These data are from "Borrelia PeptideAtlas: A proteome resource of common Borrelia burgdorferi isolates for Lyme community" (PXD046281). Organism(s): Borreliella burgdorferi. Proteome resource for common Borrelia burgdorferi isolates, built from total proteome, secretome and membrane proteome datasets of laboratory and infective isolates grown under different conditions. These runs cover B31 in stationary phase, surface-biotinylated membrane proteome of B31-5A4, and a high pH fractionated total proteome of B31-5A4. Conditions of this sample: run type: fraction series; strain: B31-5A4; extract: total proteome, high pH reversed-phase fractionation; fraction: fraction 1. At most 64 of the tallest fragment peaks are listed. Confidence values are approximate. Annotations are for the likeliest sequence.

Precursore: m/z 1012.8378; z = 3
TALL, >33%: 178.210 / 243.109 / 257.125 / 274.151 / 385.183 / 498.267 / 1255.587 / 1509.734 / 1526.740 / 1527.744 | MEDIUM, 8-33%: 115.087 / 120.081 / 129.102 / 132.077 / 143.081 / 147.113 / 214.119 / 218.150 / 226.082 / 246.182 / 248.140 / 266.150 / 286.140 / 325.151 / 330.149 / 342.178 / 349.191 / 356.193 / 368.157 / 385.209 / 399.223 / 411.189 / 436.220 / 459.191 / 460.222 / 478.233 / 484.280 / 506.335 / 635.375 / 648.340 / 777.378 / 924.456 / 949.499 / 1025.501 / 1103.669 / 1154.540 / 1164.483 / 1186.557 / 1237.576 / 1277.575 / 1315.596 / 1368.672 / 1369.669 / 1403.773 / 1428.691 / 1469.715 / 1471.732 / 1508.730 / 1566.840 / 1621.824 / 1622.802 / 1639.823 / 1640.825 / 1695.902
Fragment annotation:
* 120.081 = imm F
* 129.102 = a2+
* 147.113 = y1+
* 218.150 = y2+
* 325.151 = b4-NH3+
* 342.178 = b4+
* 349.191 = y3+
* 356.193 = NQI internal
* 460.222 = y4-H2O+
* 478.233 = y4+
* 648.340 = y6+
* 777.378 = y7+
* 924.456 = y8+
* 1025.501 = y9+
* 1154.540 = y10+
* 1186.557 = b21-NH3++
* 1237.576 = y11-H2O+
* 1255.587 = y11+
* 1368.672 = y12+
* 1369.669 = y12+ isotope
* 1508.730 = y14-H3PO4+
* 1509.734 = y14-H3PO4+ isotope
* 1621.824 = y15-H3PO4+
* 1622.802 = y15-H3PO4+ isotope
Interpretation: GVANS(ph)ILIKVNQIGT(ph)LTETFEAVEMAK (0.95)
Formula: C127H216N32O47P2S
Cleavages seen: 12 of 26
Observed mass: 3035.492 Da